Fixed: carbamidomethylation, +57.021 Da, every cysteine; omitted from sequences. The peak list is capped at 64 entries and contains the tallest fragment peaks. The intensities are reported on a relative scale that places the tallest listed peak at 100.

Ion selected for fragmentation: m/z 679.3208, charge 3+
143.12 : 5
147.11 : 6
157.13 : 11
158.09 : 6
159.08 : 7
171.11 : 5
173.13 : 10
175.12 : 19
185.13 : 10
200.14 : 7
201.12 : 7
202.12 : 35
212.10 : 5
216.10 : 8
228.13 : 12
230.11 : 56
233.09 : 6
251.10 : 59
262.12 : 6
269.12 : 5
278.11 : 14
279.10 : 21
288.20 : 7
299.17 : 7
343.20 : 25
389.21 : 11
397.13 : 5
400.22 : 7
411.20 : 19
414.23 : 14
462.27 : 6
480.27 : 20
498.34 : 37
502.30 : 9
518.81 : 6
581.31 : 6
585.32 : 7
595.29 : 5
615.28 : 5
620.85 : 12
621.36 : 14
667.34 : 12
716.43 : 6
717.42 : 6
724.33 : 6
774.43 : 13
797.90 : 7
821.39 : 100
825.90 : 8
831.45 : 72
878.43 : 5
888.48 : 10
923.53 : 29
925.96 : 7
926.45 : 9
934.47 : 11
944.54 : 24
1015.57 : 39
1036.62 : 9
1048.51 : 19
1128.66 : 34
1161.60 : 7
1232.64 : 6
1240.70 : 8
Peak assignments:
175.12	y(1) +R
480.27	y(4) +HPA
595.29	y(5) +D
724.33	y(6) +E
821.39	y(7) +P
411.20	y(7)^2
934.47	y(8) +I
1048.51	y(9) +N
1161.60	y(10) +L
581.31	y(10)^2
1232.64	y(11) +A
667.34	y(12)^2 +T
797.90	y(14)^2 +NF
279.10	b(2) +DY
158.09	y(1)-NH3
251.10	a(2)
299.17	ALN internal
400.22	TALN internal
Top candidate: DYYNFTALNIPEDHPAR
Match probability: 99%
Molecular formula: C92H130N24O29
Precursor error: -1.5 ppm
Residues whose order the peaks leave open: D1-Y2, N4-F5, H14-A16

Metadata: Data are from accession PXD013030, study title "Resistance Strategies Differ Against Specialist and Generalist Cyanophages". Recorded for this sample: organism: Synechococcus; treatment: cyanophage infection. The enzyme used for digestion was trypsin. Fragmentation by HCD; spectra measured on Q Exactive.